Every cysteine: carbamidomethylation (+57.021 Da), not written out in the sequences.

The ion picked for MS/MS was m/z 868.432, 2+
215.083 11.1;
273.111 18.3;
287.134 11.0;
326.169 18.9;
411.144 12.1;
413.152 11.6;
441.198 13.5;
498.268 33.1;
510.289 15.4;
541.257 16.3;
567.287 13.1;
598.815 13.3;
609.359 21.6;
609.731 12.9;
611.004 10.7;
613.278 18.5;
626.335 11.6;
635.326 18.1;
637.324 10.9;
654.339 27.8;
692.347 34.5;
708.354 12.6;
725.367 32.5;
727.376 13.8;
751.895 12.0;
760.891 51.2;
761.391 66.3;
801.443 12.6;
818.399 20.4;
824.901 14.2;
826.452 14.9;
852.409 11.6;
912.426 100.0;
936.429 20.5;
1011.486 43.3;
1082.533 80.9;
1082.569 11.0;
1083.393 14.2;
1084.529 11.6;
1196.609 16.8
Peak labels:
internal-PDL 326.169
b4-NH3 411.144
y4 498.268
internal-PDLLA 510.289
b5 541.257
internal-PDLLAV 609.359
y5 635.326
b6 654.339
y6 692.347
b7-NH3 708.354
b7 725.367
y14-H2O++ 751.895
y14++ 760.891
y14++ 13C 761.391
y8 912.426
y9 1011.486
y10 1082.533
b11-NH3 1084.529
Hits:
- TNPDLLAVGYGHFGFK	99%
PTMs: none | Monoisotopic mass: 1734.8730 Da | Backbone bonds with an ion: 8 of 15 | Neutral mass: 1734.849 Da

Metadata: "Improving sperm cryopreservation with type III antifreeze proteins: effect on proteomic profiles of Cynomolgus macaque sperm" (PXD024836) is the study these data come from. The proteins had been digested by trypsin. Measured on timsTOF Pro.